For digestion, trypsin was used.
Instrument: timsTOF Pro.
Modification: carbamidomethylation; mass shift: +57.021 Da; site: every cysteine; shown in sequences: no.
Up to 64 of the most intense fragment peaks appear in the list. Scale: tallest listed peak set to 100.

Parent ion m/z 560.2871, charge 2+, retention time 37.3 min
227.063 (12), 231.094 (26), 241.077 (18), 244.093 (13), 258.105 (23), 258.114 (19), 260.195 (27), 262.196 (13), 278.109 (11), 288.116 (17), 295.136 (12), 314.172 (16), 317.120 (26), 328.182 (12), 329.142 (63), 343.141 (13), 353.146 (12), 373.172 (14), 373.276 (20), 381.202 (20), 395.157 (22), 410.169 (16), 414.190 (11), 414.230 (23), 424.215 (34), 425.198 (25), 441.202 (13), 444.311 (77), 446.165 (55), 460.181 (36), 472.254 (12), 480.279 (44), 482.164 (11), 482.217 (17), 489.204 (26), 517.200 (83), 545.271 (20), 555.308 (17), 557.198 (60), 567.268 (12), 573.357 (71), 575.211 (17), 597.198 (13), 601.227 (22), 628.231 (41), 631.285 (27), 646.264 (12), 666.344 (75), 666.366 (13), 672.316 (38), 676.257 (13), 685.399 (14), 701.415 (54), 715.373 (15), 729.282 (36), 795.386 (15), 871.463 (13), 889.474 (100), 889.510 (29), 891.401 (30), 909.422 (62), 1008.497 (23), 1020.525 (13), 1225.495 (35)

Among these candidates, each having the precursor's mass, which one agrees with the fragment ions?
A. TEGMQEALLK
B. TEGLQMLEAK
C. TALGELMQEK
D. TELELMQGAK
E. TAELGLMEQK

TEGMQEALLK, choice A. Ion matches (b and y): 9 for A, 3 for B, 0 for C, 2 for D and 0 for E.

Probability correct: 99%
Peak identities:
y2: 260.195
y3: 373.276
y4: 444.311
y5: 573.357
y6: 701.415
y8: 889.474
b2: 231.094
b3: 288.116
b6: 676.257
y8-H2O: 871.463
b7-H2O: 729.282
int. QEA: 329.142
int. EGMQ: 446.165
int. MQEA: 460.181